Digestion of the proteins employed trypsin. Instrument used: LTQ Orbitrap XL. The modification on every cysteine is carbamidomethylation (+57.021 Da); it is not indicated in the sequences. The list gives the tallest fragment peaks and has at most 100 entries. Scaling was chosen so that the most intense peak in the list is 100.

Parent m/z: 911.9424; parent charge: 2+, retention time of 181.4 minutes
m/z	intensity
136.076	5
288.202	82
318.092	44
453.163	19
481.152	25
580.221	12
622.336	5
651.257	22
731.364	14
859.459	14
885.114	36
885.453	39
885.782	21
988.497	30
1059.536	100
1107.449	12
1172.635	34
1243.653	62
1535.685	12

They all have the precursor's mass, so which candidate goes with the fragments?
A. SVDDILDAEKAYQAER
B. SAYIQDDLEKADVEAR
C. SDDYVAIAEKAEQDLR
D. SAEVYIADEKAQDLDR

Candidate C, SDDYVAIAEKAEQDLR. Matched fragment ions of the b and y series: 0 for A, 0 for B, 13 for C and 0 for D.

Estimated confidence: confident, 99%
Labelled peaks: 136.076 [immonium Y], 288.202 [y2], 318.092 [b3], 481.152 [b4], 580.221 [b5], 622.336 [y11^2+], 651.257 [b6], 731.364 [y6], 859.459 [y7], 988.497 [y8], 1059.536 [y9], 1172.635 [y10], 1243.653 [y11], 1535.685 [b14]